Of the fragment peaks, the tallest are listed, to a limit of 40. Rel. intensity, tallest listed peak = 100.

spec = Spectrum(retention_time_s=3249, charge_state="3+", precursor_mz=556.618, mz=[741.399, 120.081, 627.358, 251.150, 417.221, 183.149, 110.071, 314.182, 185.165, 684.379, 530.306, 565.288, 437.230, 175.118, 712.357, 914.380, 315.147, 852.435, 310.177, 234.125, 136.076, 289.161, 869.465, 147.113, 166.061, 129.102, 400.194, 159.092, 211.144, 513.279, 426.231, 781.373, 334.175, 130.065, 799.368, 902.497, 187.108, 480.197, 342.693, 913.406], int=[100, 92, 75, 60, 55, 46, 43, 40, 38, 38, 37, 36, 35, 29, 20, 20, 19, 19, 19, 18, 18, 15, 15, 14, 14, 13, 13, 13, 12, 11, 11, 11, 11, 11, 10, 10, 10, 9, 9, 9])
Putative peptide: LHWQFSQGGPIQNR, probability 99%
Mods: none
Calculated monoisotopic mass: 1666.8328 Da
Share of listed intensity explained: 78%
Cleavages seen: 12 of 13
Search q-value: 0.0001
Measured neutral mass: 1666.832 Da
Residues whose order the peaks leave open: L1-H2
Ion assignments: y7 741.399 | immonium F 120.081 | y5 627.358 | b2 251.150 | y3 417.221 | internal PI-CO 183.149 | immonium H 110.071 | y5^2 314.182 | y6 684.379 | y4 530.306 | b4 565.288 | b3 437.230 | y1 175.118 | b5 712.357 | internal WQ 315.147 | y8-NH3 852.435 | y2 289.161 | y8 869.465 | b6^2 400.194 | immonium W 159.092 | internal PI 211.144 | y4-NH3 513.279 | b6-H2O 781.373 | y6^2 342.693

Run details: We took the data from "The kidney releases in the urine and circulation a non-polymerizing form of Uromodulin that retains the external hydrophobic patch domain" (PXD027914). Material from Homo sapiens was analysed. Sample conditions: material: urine; method: Orbitrap Exploris 480, FAIMS 3 compensation voltages, 180 min gradient. Digestion was done with trypsin. The technique used to fragment the peptides was HCD.